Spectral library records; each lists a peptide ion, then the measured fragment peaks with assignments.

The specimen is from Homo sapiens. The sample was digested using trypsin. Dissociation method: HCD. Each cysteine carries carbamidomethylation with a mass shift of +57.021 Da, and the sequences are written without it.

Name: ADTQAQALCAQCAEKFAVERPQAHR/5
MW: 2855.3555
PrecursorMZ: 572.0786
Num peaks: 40
101.072 35 immonium Q
102.056 21 immonium E
110.072 43 immonium H
120.081 33 immonium F
129.066 17
129.102 100
130.087 19
133.043 46 immonium C(cam)
136.076 36
141.066 30
147.113 20
157.134 19
159.076 20 a2
175.119 66 y1
185.165 16
187.071 18 b2
200.103 28 int. QA
204.080 44 int. CA-CO
230.113 22 int. TQ
232.075 25 int. CA
240.134 15
360.134 17 int. CAQ
487.217 16 b5
532.292 21 y9²⁺
603.967 31
605.825 30 y10²⁺
608.329 21 y5
633.653 22
669.873 25 y11²⁺
686.664 31 y17³⁺
687.321 27
734.393 26 y12²⁺
734.896 26 y12²⁺+i
769.911 52 y13²⁺
849.927 66 y14²⁺
905.442 18 y15-NH3²⁺
905.955 14
913.956 25 y15²⁺
949.477 17 y16²⁺
949.977 27 y16²⁺+i
How sure: 99%

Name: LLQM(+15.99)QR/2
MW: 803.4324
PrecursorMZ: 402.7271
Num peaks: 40
129.104 7
157.135 5
175.121 11 y1
187.073 4
199.182 69 a2
227.177 15 b2
239.097 4
240.616 4
242.152 3 int. LQ
248.637 4
272.616 3
280.637 10
282.963 4
286.154 5 y2-NH3
289.642 6 y4²⁺
303.181 8 y2
328.668 6
346.184 9 y5²⁺
375.977 5
384.215 4
386.218 9 y3-CH4SO
417.232 5
429.223 4
450.217 20 y3
486.272 6
487.268 6
496.266 6
497.250 11
510.264 5
510.767 6
514.278 78 y4-CH4SO
560.266 5 y4-H2O
561.250 13 y4-NH3
578.277 100 y4
617.375 8
627.362 25 y5-CH4SO
691.362 30 y5
746.420 3
781.443 5
833.457 9
How sure: 98%

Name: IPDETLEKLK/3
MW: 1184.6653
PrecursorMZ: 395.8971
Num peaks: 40
129.103 97 y1-H2O
130.087 35 y1-NH3
136.076 19
147.113 54 y1
181.061 13
185.093 48 int. PD-CO
213.088 100 int. PD
216.099 18
217.083 18 int. DE-CO
240.135 33 int. EK-H2O
242.187 20 y2-H2O
245.078 22 int. DE
258.145 17 int. EK
260.198 47 y2
288.204 18
328.116 15 int. DET-H2O
342.131 49 int. PDE
346.125 14 int. DET
370.282 17 y3-H2O
371.230 30 int. LEK
388.293 47 y3
425.168 22
443.178 37 int. PDET
484.315 19 int. LEKL
499.326 31 y4-H2O
500.286 15
517.337 71 y4
528.267 13 a5
536.800 40 y9²⁺
538.247 13
556.261 13 b5
585.363 13
630.421 58 y5
685.304 13 int. PDETLE
731.469 49 y6
743.505 13
829.433 18
842.502 16 y7-H2O
860.511 50 y7
975.540 66 y8
How sure: 99%